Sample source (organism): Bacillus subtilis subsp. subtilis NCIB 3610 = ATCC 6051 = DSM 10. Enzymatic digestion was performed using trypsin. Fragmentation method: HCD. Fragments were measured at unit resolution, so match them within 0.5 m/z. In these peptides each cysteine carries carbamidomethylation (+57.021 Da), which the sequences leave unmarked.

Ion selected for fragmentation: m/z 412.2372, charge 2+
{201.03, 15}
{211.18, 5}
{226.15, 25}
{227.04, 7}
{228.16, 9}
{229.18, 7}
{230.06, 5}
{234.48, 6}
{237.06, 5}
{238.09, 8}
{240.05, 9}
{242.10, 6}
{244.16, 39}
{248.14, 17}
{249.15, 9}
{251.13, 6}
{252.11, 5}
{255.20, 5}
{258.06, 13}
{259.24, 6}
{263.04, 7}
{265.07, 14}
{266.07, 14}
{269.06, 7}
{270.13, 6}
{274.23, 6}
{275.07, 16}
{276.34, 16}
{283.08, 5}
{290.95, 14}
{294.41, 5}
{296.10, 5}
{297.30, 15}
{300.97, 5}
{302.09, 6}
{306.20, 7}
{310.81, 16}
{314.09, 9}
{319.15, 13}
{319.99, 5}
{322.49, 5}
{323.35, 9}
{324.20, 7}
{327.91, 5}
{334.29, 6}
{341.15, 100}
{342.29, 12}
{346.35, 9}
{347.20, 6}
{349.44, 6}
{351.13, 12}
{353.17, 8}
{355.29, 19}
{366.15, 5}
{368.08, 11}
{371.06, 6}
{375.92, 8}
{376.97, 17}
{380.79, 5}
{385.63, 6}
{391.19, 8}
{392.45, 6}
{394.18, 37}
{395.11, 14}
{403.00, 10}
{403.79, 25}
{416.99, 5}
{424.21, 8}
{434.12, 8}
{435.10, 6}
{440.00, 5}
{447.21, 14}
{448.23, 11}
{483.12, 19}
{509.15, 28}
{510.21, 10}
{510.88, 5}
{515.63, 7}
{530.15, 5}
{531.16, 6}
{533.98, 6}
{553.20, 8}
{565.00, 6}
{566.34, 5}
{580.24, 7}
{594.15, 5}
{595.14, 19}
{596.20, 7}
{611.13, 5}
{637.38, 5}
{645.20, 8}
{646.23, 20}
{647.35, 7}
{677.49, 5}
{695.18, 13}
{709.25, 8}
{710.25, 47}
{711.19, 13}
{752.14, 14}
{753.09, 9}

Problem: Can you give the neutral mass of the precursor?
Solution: By the relation M = (m/z − 1.00728) × 2, M is 822.460 Da.

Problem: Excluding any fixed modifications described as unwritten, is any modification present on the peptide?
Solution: No modification to report.

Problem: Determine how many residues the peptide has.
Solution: 8 amino acid residues.

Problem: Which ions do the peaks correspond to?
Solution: 244.16 -> y2, 341.15 -> y3, 509.15 -> y5, 637.38 -> y6, 319.15 -> y6^2, 483.12 -> b5, 580.24 -> b6, 394.18 -> b4-H2O or y4-H2O, 510.21 -> y5 isotope

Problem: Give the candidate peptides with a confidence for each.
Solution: ADKPAPPK (very strong, 98%)

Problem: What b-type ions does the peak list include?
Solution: b5 and b6.